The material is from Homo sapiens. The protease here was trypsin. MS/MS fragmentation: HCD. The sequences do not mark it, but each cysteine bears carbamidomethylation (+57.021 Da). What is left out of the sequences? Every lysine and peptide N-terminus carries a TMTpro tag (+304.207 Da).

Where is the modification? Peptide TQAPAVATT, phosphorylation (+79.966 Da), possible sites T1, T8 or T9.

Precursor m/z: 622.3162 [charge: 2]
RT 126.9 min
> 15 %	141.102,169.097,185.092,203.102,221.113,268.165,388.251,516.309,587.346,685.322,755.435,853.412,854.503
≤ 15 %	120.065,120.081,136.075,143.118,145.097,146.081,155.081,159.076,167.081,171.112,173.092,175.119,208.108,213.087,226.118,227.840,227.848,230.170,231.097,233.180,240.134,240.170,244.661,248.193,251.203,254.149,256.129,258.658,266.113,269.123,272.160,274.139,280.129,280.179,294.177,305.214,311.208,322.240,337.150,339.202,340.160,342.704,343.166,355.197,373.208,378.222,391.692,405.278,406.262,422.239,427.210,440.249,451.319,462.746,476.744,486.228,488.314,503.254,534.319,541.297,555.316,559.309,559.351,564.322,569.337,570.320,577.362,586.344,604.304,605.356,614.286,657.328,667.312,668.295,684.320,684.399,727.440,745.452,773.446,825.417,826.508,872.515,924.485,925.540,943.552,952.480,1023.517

T1 carries the modification: T[+79.9663]QAPAVATT. The ion evidence from y2 at 221.113, b3 at 685.322 and b5 at 853.412 matches a modified T1 and not a modification on T8. Fits T1, not T9: y2 at 221.113, b3 at 685.322 and b5 at 853.412.

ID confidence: 99%
Labelled peaks:
y1	120.065
y2	221.113
y6	559.309
b1	486.228
b2	614.286
b3	685.322
b5	853.412
b6	952.480
b7	1023.517
y2-H2O	203.102
y3-H2O	274.139
y4-H2O	373.208
y6-H2O	541.297
b2-H3PO4	516.309
b3-H3PO4	587.346
b3-H2O	667.312
b3-NH3	668.295
b4-H3PO4	684.399
b5-H3PO4	755.435
b6-H3PO4	854.503
b7-H3PO4	925.540
a3	657.328
a5	825.417
a6	924.485
AP-CO internal	141.102
AV-CO internal	143.118
AT-CO internal	145.097
AT-H2O internal	155.081
AP internal	169.097
AV internal	171.112
AT internal	173.092
APA internal	240.134
VAT-H2O internal	254.149
PAV internal	268.165
VAT internal	272.160
APAV internal	339.202
PAVAT internal	440.249
whole tag	305.214